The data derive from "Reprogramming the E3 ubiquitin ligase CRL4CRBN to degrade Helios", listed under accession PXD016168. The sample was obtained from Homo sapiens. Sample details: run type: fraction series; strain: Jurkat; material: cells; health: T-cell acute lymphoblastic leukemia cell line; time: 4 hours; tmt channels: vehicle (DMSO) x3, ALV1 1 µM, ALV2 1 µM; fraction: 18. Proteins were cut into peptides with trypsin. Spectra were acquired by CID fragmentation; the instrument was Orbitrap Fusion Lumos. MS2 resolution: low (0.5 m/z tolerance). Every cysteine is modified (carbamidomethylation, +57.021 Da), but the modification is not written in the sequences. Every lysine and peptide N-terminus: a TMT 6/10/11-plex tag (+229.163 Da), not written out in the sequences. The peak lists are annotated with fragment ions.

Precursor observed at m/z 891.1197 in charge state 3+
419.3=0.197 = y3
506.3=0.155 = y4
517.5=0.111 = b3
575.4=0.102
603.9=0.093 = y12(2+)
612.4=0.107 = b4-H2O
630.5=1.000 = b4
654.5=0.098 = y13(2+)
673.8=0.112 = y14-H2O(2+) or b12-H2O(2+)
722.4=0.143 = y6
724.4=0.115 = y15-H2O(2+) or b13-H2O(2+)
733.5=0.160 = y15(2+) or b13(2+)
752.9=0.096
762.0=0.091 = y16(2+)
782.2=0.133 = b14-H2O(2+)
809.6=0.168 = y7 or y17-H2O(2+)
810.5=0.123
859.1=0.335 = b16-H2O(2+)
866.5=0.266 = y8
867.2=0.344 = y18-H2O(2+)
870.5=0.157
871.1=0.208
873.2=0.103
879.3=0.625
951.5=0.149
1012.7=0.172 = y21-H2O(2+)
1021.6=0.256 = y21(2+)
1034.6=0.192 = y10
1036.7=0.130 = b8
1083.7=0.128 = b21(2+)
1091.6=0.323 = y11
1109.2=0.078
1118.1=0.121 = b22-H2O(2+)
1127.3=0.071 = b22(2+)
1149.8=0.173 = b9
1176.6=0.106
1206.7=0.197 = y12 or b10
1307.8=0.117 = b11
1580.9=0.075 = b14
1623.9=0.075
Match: TVSLPPPDLGTGTDGPAGSDTSPFR
Certainty: very strong
Lower-ranked matches: none found
Calculated mass: 2670.3340 Da; Mass error: +1.2 ppm; Cleavages seen: 13 of 24; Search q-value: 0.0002; From protein: tRNA (adenine(58)-N(1))-methyltransferase catalytic subunit TRMT61A (TRMT61A, Q96FX7); Position in protein: 242-266; Species: Homo sapiens; Observed mass: 2670.337 Da